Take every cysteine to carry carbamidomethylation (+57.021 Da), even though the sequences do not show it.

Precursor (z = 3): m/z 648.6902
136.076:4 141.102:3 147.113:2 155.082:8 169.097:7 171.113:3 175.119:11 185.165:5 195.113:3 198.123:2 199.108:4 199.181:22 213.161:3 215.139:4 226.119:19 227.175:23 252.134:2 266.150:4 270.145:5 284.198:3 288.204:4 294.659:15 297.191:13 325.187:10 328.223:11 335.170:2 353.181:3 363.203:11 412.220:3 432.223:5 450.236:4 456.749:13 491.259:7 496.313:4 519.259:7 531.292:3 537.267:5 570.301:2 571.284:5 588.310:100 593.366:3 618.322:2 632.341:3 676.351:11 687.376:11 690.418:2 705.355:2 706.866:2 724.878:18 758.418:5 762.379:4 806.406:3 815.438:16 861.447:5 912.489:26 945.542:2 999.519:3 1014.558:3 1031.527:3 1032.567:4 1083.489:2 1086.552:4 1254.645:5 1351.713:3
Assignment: IITPAPPPASSPGAVPSTQR (0.99)
Precursor error: +0.6 ppm
Share of listed intensity explained: 84%
Cleavages seen: 14 of 19
Protein match: General secretion pathway protein D (gspD, Q1D9E0)
Location: 778-797
Taxon: Myxococcus xanthus
Measured neutral mass: 1943.049 Da
Assignments: y1 +R = 175.119, y4 +STQ = 491.259, y5 +P = 588.310, y5 2+ = 294.659, y6 +V = 687.376, y7 +A = 758.418, y8 +G = 815.438, y9 +P = 912.489, y9 2+ = 456.749, y10 +S = 999.519, y11 +S = 1086.552, y13 +PA = 1254.645, y14 2+ +P = 676.351, y15 2+ +P = 724.878, b2 +II = 227.175, b3 +T = 328.223, b5 +PA = 496.313, b6 +P = 593.366, b7 +P = 690.418, b10 +PAS = 945.542, b11 +S = 1032.567, y5-H2O = 570.301, y5-NH3 = 571.284, b11-H2O = 1014.558, a2 = 199.181, internal PA-CO = 141.102, internal PG = 155.082, internal PA = 169.097, internal AV = 171.113, internal PP = 195.113, internal TP = 199.108, internal IT = 215.139, internal PGA = 226.119, internal TPA-H2O = 252.134, internal PAP = 266.150, internal TPA = 270.145, internal PGAV = 325.187, internal PPAS = 353.181, internal PAPP = 363.203, internal PPPAS = 450.236, internal PAPPPA = 531.292, internal PPPASS = 537.267

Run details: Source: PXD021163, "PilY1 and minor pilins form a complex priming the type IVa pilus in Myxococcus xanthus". Taxonomy: Myxococcus xanthus DK 1622. The digesting enzyme was trypsin. MS used: Q Exactive.